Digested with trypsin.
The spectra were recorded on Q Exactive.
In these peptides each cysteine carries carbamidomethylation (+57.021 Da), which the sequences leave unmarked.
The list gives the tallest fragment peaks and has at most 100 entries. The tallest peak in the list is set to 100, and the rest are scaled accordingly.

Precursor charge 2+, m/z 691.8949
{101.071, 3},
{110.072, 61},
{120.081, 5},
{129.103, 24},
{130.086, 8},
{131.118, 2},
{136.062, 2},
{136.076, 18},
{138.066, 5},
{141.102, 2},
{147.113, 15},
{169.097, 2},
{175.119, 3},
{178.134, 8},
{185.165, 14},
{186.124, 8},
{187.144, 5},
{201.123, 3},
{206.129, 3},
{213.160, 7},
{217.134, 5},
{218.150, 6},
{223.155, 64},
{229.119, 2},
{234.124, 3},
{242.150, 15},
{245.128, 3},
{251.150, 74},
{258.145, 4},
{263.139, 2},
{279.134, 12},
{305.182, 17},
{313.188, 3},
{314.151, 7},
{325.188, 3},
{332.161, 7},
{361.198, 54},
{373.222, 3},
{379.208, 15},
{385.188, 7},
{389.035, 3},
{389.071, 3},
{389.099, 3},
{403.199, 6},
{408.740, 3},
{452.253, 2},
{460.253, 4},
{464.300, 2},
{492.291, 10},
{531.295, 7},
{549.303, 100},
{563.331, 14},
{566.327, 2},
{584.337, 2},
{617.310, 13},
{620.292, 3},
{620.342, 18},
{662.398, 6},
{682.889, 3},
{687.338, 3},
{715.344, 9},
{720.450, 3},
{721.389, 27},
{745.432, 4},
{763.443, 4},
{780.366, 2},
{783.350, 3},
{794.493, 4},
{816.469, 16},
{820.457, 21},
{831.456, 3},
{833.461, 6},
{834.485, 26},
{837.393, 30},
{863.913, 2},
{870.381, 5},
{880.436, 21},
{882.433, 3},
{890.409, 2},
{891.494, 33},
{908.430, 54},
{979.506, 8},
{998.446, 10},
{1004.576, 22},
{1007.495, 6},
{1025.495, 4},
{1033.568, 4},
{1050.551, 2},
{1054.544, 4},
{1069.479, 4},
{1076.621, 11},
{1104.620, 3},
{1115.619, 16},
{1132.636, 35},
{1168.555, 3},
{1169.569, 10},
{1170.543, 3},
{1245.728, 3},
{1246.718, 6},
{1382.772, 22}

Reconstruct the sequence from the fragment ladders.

Precursor (2+) at m/z 691.8949: neutral mass 1381.775 Da.

y ions read from the C-terminal end; the starting point is water plus a proton (19.018):
y1 147.113: +128.095 = K
y2 218.150: +71.037 = A
y3 305.182: +87.032 = S
y4 452.253: +147.071 = F
y5 549.303: +97.050 = P
y6 620.342: +71.039 = A
y7 721.389: +101.047 = T
y8 820.457: +99.068 = V
y9 891.494: +71.037 = A
y10 1004.576: +113.082 = L/I
y11 1132.636: +128.060 = Q
y12 1245.728: +113.092 = L/I
Subtract the last y ion from the whole peptide (MH+): 137.05 = H

b series, N-terminal residue first, counted from a proton (1.007):
b2 251.150: +250.143 = possibly H + L/I (order not shown)
b3 379.208: +128.058 = Q
b4 492.291: +113.083 = L/I
b5 563.331: +71.040 = A
b6 662.398: +99.067 = V
b7 763.443: +101.045 = T
b8 834.485: +71.042 = A

HLQIAVTAPFSAK matches; calculated mass 1381.772 Da. The masses do not tell L from I, so that choice is not read from the ladders.

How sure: confident, 99%
Matched peaks:
- y1, 147.113
- y2, 218.150
- y3, 305.182
- y4, 452.253
- y5, 549.303
- y6, 620.342
- y7, 721.389
- y7^2, 361.198
- y8, 820.457
- y9, 891.494
- y10, 1004.576
- y11, 1132.636
- y12, 1245.728
- b2, 251.150
- b3, 379.208
- b4, 492.291
- b5, 563.331
- b6, 662.398
- b7, 763.443
- b8, 834.485
- y1-H2O, 129.103
- y1-NH3, 130.086
- y2-NH3, 201.123
- y5-H2O, 531.295
- y11-NH3, 1115.619
- b7-H2O, 745.432
- b7-H2O^2, 373.222
- b8-H2O, 816.469
- b8-H2O^2, 408.740
- a2, 223.155
- a4, 464.300
- precursor-H2O^2, 682.889
- precursor, 1382.772
- internal-AP-CO, 141.102
- internal-AP, 169.097
- internal-PF-CO, 217.134
- internal-LQ, 242.150
- internal-PF, 245.128
- internal-QIA, 313.188
- internal-PFS-H2O, 314.151
- internal-PFS, 332.161
- internal-APFS, 403.199
- immonium Q, 101.071
- immonium H, 110.072
- immonium F, 120.081
Likely interfering peptide: RTIMDYGAVAGASYTDEQK (3+), giving b5 617.310, y5 620.292, b6 780.366, y6 783.350, b7 837.393, y7 870.381, b8 908.430, y9 998.446, b9 1007.495, y10 1069.479, y11 1168.555